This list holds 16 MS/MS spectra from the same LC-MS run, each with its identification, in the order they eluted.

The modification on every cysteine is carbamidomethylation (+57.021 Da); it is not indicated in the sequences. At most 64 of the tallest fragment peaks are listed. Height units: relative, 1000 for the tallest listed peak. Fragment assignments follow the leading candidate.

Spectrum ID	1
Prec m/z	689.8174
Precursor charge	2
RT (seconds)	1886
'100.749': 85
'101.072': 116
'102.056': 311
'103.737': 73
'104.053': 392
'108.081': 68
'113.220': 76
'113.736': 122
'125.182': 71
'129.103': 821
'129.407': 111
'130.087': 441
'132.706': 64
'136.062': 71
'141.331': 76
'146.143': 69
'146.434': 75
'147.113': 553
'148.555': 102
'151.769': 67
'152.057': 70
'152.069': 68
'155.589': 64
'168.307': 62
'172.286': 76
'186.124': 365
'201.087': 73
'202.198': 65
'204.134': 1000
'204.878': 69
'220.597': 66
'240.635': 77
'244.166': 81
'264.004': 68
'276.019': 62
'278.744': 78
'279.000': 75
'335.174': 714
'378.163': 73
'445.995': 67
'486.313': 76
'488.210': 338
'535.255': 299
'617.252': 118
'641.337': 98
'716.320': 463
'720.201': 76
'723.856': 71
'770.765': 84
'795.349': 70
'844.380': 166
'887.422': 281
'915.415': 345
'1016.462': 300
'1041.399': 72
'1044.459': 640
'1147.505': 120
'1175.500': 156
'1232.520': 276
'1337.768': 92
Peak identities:
147.113 y1
204.134 y2
335.174 y3
535.255 y5
488.210 b4
617.252 b5
716.320 b6
844.380 b7
915.415 b8
1044.459 b9
1175.500 b10
1232.520 b11
129.103 y1-H2O
130.087 y1-NH3
186.124 y2-H2O
887.422 a8
1016.462 a9
1147.505 a10
201.087 int(AE)
101.072 immonium Q
102.056 immonium E
104.053 immonium M
Peptide call: RSEDEVQAEMGK (99%)
PTMs: none | Bonds covered: 8 of 11 | Precursor neutral mass: 1377.620 Da

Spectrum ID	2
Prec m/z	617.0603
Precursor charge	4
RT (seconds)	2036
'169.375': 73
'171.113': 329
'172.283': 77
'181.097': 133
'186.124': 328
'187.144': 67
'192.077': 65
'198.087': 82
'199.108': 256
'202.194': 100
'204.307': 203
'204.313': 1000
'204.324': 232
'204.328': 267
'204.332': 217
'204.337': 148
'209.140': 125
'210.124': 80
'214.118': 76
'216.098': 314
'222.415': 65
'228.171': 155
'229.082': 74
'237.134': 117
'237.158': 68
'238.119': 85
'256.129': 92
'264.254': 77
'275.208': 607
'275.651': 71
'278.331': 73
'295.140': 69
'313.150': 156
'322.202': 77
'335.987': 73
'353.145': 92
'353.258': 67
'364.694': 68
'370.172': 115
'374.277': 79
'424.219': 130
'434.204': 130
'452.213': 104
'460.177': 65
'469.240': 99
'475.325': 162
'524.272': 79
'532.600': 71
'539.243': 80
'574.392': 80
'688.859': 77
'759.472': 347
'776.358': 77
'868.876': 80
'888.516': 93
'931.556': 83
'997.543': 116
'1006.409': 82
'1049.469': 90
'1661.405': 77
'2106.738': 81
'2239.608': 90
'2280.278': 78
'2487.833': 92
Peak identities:
275.208 y2
374.277 y3
475.325 y4
574.392 y5
759.472 y7
888.516 y8
469.240 b5
452.213 b5-NH3
Peptide call: VGPTNVGSHYQGQDHEGQVTVKK (90%)
PTMs: none | Bonds covered: 7 of 22 | Precursor neutral mass: 2464.212 Da

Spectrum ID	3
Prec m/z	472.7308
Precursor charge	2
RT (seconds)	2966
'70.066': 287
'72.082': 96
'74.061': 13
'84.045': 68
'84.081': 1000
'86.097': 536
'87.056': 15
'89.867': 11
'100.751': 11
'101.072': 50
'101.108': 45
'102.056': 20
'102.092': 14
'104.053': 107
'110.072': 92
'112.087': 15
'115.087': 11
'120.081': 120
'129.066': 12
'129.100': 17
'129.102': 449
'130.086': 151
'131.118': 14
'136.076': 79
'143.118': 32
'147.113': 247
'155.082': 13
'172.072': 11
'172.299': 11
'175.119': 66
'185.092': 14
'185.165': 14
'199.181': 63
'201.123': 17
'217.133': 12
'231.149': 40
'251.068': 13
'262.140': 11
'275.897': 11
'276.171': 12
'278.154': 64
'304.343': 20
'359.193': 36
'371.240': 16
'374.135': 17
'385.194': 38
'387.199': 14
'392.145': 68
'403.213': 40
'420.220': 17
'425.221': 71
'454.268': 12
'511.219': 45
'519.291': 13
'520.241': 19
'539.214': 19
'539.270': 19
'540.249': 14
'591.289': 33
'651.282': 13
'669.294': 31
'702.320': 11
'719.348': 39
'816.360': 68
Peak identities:
147.113 y1
278.154 y2
425.221 y3
540.249 y4
669.294 y5
816.360 y6
276.171 b2
520.241 b4
129.102 y1-H2O
130.086 y1-NH3
651.282 y5-H2O
387.199 b3-H2O
101.108 a1
374.135 int(FED-H2O)
392.145 int(FED)
539.214 int(FEDF)
84.045 immonium E-H2O
84.081 immonium K-NH3
102.056 immonium E
104.053 immonium M
120.081 immonium F
Peptide call: KFEDFMK (99%)
PTMs: none | Bonds covered: 6 of 6 | Precursor neutral mass: 943.447 Da

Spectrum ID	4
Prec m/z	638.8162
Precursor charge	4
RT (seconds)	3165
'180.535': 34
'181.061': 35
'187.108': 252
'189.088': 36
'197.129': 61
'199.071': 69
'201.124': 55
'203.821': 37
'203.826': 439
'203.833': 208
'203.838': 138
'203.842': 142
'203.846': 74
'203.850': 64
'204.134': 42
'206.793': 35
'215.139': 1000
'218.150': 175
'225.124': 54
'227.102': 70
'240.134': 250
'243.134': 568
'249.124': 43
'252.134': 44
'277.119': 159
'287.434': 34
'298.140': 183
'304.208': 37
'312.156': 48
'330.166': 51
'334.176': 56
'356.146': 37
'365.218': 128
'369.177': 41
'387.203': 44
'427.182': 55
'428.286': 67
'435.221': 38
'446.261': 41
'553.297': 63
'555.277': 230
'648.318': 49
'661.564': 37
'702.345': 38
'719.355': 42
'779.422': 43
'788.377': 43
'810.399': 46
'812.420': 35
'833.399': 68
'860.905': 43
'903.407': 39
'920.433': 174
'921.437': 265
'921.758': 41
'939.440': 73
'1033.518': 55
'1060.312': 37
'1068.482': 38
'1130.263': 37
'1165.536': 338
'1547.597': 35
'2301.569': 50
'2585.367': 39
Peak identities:
218.150 y2
365.218 y3
553.297 y5
810.399 y7
939.440 y8
1068.482 y9
1165.536 y10
243.134 b2
330.166 b3
201.124 y2-NH3
921.437 y8-H2O
225.124 b2-H2O
312.156 b3-H2O
215.139 a2
187.108 int(SV)
189.088 int(ST)
227.102 int(PE)
249.124 int(TF)
277.119 int(FE)
298.140 int(PAE)
334.176 int(SVF)
356.146 int(PEE)
427.182 int(PAEE)
555.277 int(PAEEK)
Peptide call: IESVFEKPAEEKPEEEQSTFAK (90%)
PTMs: none | Bonds covered: 9 of 21 | Precursor neutral mass: 2551.236 Da

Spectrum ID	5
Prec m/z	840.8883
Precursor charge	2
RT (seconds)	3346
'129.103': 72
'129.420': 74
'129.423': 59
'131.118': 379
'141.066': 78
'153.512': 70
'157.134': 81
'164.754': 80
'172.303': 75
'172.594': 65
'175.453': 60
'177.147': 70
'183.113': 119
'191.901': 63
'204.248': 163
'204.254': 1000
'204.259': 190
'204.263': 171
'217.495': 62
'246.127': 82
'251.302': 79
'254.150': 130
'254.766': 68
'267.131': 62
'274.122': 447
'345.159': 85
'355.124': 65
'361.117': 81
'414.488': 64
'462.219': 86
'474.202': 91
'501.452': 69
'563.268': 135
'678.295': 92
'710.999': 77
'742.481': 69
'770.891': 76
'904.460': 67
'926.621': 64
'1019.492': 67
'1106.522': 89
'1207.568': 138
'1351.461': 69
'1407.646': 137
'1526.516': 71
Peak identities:
462.219 y4
563.268 y5
678.295 y6
904.460 y8
1019.492 y9
1106.522 y10
1207.568 y11
1407.646 y13
274.122 b2
345.159 b3
474.202 b4
129.103 y1-H2O
246.127 a2
361.117 int(CAE)
Peptide call: LCAETSDLIDTDAEK (99%)
PTMs: only the fixed ones | Bonds covered: 9 of 14 | Precursor neutral mass: 1679.762 Da

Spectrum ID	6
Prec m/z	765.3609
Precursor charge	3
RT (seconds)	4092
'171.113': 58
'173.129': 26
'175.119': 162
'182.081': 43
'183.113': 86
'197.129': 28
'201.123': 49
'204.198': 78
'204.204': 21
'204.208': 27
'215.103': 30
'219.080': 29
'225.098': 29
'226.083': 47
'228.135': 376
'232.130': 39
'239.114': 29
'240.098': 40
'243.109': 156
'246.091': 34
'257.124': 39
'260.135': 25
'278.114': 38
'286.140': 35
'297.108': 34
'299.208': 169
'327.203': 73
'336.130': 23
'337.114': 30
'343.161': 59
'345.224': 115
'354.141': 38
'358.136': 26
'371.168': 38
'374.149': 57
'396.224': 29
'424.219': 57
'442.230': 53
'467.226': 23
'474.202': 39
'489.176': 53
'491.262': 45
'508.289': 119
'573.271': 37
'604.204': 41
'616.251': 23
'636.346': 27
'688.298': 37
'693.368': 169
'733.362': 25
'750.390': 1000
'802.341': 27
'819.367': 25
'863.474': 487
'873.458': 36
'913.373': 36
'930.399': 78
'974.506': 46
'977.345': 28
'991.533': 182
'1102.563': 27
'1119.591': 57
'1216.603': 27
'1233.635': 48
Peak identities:
175.119 y1
345.224 y3
508.289 y4
636.346 y5
693.368 y6
750.390 y7
863.474 y8
991.533 y9
1119.591 y10
1233.635 y11
228.135 b3
327.203 b4
442.230 b5
573.271 b6
688.298 b7
802.341 b8
930.399 b9
491.262 y4-NH3
733.362 y7-NH3
974.506 y9-NH3
1102.563 y10-NH3
1216.603 y11-NH3
424.219 b5-H2O
913.373 b9-NH3
299.208 a4
171.113 int(AV)
215.103 int(VD)
243.109 int(NQ)
246.091 int(MN)
257.124 int(QQ)
286.140 int(AVD)
343.161 int(GAVD)
358.136 int(DNQ)
371.168 int(NQQ)
374.149 int(NQM)
489.176 int(MDNQ)
Peptide call: VGAVDMDNQMNQQLGGQYGIR (99%)
PTMs: none | Bonds covered: 17 of 20 | Precursor neutral mass: 2293.061 Da

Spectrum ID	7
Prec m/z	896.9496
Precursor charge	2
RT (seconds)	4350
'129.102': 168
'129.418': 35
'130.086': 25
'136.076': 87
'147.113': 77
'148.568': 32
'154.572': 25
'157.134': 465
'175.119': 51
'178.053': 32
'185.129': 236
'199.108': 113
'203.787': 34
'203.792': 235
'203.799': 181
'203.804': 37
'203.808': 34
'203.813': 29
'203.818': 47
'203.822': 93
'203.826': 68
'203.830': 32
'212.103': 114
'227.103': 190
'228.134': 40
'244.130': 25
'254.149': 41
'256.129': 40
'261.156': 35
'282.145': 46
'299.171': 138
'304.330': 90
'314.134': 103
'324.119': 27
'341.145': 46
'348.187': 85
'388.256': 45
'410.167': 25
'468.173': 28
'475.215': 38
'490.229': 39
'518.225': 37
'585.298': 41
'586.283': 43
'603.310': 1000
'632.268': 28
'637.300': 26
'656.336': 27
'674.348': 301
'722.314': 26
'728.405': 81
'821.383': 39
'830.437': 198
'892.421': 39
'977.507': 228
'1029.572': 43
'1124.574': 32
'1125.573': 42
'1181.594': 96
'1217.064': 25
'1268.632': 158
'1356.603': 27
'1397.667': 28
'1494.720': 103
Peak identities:
147.113 y1
261.156 y2
348.187 y3
603.310 y6
674.348 y7
830.437 y9
977.507 y10
1124.574 y11
1181.594 y12
1268.632 y13
1397.667 y14
1494.720 y15
185.129 b2
299.171 b3
129.102 y1-H2O
130.086 y1-NH3
244.130 y2-NH3
585.298 y6-H2O
586.283 y6-NH3
656.336 y7-H2O
282.145 b3-NH3
157.134 a2
199.108 int(PE-CO)
212.103 int(NP)
227.103 int(PE)
228.134 int(IN)
256.129 int(PGT)
314.134 int(PES)
341.145 int(NPE)
518.225 int(PESGF)
1125.573 y11 isotope
Peptide call: AINPESGFFGVAPGTSNK (99%)
PTMs: none | Bonds covered: 13 of 17 | Precursor neutral mass: 1791.885 Da

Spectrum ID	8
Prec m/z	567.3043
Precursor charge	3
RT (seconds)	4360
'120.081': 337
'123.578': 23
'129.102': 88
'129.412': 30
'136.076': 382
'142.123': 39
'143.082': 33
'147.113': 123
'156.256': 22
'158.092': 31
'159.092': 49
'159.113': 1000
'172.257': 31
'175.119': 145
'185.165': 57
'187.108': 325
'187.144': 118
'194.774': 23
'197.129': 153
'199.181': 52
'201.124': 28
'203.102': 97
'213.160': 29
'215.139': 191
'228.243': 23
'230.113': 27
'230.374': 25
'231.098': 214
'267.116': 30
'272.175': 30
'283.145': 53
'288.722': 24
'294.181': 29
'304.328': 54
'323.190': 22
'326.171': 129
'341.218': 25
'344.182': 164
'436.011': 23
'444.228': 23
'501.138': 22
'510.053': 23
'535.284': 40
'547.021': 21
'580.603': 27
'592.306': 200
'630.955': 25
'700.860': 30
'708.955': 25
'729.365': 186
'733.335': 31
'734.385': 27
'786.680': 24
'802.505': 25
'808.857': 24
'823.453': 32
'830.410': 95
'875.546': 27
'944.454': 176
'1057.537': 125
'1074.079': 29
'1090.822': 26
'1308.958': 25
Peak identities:
175.119 y1
535.284 y5
592.306 y6
729.365 y7
830.410 y8
944.454 y9
1057.537 y10
700.860 y13 2+
187.108 b2
158.092 y1-NH3
159.113 a2
185.165 int(VI-CO)
187.144 int(IT-CO)
197.129 int(IT-H2O)
203.102 int(TE-CO)
213.160 int(VI)
215.139 int(IT)
231.098 int(TE)
326.171 int(ITE-H2O)
341.218 int(ILN)
344.182 int(ITE)
Peptide call: SVITEILNTHGSSSVR (99%)
PTMs: none | Bonds covered: 9 of 15 | Precursor neutral mass: 1698.891 Da

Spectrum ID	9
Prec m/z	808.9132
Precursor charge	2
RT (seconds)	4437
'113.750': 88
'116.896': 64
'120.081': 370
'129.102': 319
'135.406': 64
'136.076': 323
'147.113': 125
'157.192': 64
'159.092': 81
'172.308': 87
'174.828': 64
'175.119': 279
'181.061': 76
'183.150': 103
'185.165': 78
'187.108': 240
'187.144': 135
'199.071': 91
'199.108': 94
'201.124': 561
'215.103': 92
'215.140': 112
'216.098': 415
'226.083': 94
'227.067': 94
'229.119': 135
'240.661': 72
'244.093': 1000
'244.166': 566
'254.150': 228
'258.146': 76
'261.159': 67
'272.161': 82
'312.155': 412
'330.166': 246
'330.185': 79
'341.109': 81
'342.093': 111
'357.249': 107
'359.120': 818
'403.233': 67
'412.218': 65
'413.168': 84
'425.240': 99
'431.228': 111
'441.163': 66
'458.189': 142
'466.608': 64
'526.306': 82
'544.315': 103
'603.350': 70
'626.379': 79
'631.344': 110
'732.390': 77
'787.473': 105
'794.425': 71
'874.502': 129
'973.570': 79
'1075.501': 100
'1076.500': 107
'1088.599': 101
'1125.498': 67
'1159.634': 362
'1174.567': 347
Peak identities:
147.113 y1
244.166 y2
357.249 y3
787.473 y7
874.502 y8
973.570 y9
1088.599 y10
1159.634 y11
244.093 b2
359.120 b3
458.189 b4
129.102 y1-H2O
226.083 b2-H2O
227.067 b2-NH3
341.109 b3-H2O
342.093 b3-NH3
441.163 b4-NH3
216.098 a2
187.108 int(VS)
215.103 int(DV)
431.228 int(PIGY)
544.315 int(PIGYI)
136.076 immonium Y
Peptide call: NEDVADVSPIGYIPK (99%)
PTMs: none | Bonds covered: 10 of 14 | Precursor neutral mass: 1615.812 Da

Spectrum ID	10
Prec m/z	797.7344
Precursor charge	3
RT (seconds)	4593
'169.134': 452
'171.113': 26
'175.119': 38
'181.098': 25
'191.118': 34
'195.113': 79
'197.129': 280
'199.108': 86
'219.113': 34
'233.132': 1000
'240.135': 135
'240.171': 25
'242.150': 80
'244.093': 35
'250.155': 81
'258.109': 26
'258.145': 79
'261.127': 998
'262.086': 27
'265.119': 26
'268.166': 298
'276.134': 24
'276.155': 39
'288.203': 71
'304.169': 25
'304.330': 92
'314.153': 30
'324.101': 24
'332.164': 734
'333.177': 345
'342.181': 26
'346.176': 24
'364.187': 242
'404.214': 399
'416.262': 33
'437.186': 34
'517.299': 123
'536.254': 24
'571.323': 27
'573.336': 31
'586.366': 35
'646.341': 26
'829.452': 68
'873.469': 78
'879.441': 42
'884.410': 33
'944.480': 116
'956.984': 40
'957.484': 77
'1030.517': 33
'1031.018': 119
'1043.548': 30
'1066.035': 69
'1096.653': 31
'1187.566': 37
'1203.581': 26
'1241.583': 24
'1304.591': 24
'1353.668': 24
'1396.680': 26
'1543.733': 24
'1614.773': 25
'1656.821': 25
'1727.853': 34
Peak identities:
276.155 y2
333.177 y3
404.214 y4
517.299 y5
646.341 y6
873.469 y8
956.984 y18 2+
1030.517 y19 2+
1066.035 y20 2+
261.127 b2
332.164 b3
536.254 b5
258.145 y2-H2O
197.129 b2-CH4SO
268.166 b3-CH4SO
314.153 b3-H2O
571.323 b6-CH4SO
1614.773 b15-NH3
1727.853 b16-H2O
233.132 a2
304.169 a3
191.118 int(AF-CO)
219.113 int(AF)
242.150 int(IAG)
244.093 int(NE)
258.109 int(AGE)
276.134 int(AFG)
957.484 y18 2+ isotope
Peptide call: M[Oxidation]LAFGVGPSIREEDLNEIAGEK (90%)
PTMs: oxidation on M1 | Bonds covered: 10 of 21 | Precursor neutral mass: 2390.181 Da

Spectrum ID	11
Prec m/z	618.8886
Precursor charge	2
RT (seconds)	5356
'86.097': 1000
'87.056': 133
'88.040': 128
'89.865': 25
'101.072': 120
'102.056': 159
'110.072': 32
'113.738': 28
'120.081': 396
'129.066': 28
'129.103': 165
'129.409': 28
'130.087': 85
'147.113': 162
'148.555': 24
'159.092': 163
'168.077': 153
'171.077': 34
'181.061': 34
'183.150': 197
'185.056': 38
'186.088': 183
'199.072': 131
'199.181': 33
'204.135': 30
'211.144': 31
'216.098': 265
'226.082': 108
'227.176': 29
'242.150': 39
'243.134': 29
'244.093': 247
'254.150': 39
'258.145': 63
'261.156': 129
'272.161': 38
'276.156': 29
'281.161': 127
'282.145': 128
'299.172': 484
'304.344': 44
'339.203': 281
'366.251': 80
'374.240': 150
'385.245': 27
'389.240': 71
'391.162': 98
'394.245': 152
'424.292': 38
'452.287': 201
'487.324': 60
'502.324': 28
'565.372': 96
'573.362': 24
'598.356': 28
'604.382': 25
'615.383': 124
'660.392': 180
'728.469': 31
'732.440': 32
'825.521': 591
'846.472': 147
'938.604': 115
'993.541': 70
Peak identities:
147.113 y1
204.135 y2
261.156 y3
374.240 y4
487.324 y5
615.383 y6
728.469 y7
825.521 y8
938.604 y9
186.088 b2
299.172 b3
129.103 y1-H2O
130.087 y1-NH3
598.356 y6-NH3
168.077 b2-H2O
281.161 b3-H2O
282.145 b3-NH3
394.245 b4-H2O
604.382 b6-H2O
732.440 b7-H2O
101.072 a1
183.150 int(LP-CO)
199.181 int(LL-CO)
211.144 int(LP)
227.176 int(LL)
242.150 int(IQ)
339.203 int(PIQ)
452.287 int(LPIQ)
565.372 int(PIQIL)
86.097 immonium L/I
Peptide call: QGLLPIQILGGK (99%)
PTMs: none | Bonds covered: 10 of 11 | Precursor neutral mass: 1235.763 Da

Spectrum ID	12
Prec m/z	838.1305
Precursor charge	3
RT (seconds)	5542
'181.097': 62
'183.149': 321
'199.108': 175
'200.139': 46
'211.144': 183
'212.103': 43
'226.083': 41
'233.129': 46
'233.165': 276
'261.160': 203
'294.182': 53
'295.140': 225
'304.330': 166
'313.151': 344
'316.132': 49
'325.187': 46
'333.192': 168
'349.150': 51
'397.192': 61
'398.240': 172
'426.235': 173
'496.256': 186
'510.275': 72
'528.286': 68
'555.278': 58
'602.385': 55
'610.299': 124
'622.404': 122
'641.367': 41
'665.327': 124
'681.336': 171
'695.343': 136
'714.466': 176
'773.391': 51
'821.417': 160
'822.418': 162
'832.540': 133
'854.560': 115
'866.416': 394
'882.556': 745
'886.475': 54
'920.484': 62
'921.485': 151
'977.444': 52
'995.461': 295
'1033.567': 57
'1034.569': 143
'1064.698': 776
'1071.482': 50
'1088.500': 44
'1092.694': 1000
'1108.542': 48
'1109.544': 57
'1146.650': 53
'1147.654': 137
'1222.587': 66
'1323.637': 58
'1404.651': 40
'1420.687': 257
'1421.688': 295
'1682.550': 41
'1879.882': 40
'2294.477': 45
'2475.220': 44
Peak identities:
333.192 y2
496.256 y3
610.299 y4
681.336 y5
866.416 y7
995.461 y8
1108.542 y9
1222.587 y10
1323.637 y11
1420.687 y12
261.160 b2
714.466 b6
882.556 b8
1092.694 b10
977.444 y8-H2O
233.165 a2
854.560 a8
1064.698 a10
181.097 int(PT-H2O)
183.149 int(LP-CO)
199.108 int(PT)
211.144 int(LP)
295.140 int(PTN-H2O)
313.151 int(PTN)
349.150 int(ANY)
426.235 int(IPTN)
555.278 int(PTNLE)
1109.544 y9 isotope
1421.688 y12 isotope
Peptide call: LFLARLPAPIPTNLEGQANYWK (99%)
PTMs: none | Bonds covered: 13 of 21 | Precursor neutral mass: 2511.370 Da

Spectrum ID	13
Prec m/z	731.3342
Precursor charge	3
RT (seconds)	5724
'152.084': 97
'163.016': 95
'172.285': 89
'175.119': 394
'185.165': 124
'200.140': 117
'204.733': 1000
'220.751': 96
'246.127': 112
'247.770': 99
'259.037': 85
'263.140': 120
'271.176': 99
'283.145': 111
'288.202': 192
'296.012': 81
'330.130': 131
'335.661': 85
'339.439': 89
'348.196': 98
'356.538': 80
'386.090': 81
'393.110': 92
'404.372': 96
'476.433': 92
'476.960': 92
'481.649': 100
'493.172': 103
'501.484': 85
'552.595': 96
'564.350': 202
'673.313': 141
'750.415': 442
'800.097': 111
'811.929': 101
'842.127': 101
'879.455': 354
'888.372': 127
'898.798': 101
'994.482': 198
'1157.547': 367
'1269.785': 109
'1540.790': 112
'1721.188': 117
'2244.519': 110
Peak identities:
175.119 y1
288.202 y2
564.350 y4
750.415 y6
879.455 y7
994.482 y8
1157.547 y9
888.372 b8
271.176 y2-NH3
330.130 int(EEA)
Peptide call: VADCIEEAFYDEGEYIIR (90%)
PTMs: only the fixed ones | Bonds covered: 8 of 17 | Precursor neutral mass: 2190.981 Da

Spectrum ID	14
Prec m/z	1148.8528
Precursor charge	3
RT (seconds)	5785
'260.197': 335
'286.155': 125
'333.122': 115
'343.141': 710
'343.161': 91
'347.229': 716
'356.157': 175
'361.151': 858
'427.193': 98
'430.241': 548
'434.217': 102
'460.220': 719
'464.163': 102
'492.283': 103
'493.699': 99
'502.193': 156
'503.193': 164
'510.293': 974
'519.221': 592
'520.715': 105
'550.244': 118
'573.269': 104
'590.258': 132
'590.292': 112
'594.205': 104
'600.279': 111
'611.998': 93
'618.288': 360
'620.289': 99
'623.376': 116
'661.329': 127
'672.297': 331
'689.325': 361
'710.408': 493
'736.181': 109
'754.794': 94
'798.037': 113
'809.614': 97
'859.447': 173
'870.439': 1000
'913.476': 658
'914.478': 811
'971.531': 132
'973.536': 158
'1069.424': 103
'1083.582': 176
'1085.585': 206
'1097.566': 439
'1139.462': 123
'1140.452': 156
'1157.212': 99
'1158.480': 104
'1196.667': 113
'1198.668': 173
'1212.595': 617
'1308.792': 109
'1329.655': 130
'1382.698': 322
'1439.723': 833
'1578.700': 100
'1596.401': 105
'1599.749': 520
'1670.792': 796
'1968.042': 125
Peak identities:
260.197 y2
347.229 y3
510.293 y4
623.376 y5
710.408 y6
870.439 y7
1097.566 y9
1212.595 y10
1382.698 y12
1439.723 y13
1599.749 y14
1670.792 y15
361.151 b3
460.220 b4
492.283 y4-H2O
343.141 b3-H2O
1139.462 b10-H2O
286.155 int(WV)
333.122 int(TCA)
343.161 int(LDN)
356.157 int(PSGN)
464.163 int(MTCA)
503.193 int(DNIC)
519.221 int(PSGNY)
618.288 int(PSGNYV)
Peptide call: SSWVMTCAYAPSGNYVACGGLDNICSIYSLK (90%)
PTMs: only the fixed ones | Bonds covered: 14 of 30 | Precursor neutral mass: 3443.537 Da

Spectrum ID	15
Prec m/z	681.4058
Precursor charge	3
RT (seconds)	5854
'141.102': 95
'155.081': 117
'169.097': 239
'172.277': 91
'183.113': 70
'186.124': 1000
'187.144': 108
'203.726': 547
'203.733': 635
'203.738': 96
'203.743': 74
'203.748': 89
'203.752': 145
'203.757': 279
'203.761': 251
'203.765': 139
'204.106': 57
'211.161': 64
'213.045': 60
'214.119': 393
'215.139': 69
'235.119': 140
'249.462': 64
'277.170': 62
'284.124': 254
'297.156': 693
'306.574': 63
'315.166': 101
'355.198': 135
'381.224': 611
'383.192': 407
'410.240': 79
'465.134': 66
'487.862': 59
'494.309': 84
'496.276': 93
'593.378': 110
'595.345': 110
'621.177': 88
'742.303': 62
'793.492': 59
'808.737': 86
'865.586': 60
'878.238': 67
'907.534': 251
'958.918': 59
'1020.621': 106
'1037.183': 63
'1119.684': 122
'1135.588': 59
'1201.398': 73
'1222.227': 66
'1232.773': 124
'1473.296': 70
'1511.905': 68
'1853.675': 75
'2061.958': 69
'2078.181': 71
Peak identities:
381.224 y3
494.309 y4
593.378 y5
793.492 y7
907.534 y8
1020.621 y9
1119.684 y10
1232.773 y11
214.119 b2
315.166 b3
297.156 b3-H2O
410.240 b4-H2O
186.124 a2
284.124 int(PGE)
383.192 int(PGEV)
496.276 int(PGEVI)
595.345 int(PGEVIV)
Peptide call: NVTIPGEVIVLNSIVLPHK (99%)
PTMs: none | Bonds covered: 10 of 18 | Precursor neutral mass: 2041.196 Da

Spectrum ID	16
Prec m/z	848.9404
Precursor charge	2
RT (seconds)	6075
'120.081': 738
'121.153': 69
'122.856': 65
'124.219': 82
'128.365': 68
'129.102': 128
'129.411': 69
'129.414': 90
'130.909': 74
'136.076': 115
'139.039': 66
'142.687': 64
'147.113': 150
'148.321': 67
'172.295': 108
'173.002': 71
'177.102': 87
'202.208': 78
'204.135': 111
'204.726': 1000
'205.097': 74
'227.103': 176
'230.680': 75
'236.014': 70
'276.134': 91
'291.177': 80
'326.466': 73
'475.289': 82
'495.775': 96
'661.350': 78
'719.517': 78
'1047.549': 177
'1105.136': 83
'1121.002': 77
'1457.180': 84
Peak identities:
147.113 y1
204.135 y2
475.289 y5
661.350 y7
1047.549 y10
205.097 b2
276.134 b3
129.102 y1-H2O
177.102 a2
120.081 immonium F
Peptide call: GFAFNILCIGETGIGK (90%)
PTMs: only the fixed ones | Bonds covered: 7 of 15 | Precursor neutral mass: 1695.866 Da

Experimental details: The peptides result from digestion with trypsin. The data come from Q Exactive.